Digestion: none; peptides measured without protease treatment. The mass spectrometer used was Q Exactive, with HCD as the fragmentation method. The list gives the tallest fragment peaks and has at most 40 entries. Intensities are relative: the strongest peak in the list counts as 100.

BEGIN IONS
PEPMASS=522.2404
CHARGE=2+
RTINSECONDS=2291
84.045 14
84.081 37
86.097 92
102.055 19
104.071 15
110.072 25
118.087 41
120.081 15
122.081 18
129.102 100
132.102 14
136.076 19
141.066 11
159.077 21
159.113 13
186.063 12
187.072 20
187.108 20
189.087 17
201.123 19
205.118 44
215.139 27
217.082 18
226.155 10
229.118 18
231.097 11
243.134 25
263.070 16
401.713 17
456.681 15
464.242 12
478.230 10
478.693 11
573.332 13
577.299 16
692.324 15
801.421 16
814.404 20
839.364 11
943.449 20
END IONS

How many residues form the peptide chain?
Peptide length = 9 residues.

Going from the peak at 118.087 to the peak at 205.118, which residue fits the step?
Peak-to-peak difference 87.031; matches serine (S), residue mass 87.032.

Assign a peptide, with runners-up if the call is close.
{"GEKYVDM(ox)SV": 0.99}

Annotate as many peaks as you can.
immonium E-H2O (84.045); immonium K-NH3 (84.081); immonium E (102.055); y1 (118.087); immonium Y (136.076); a2 (159.077); b2 (187.072); y2-H2O (187.108); y2 (205.118); b4 (478.230); b5 (577.299); b6 (692.324); b7 (839.364)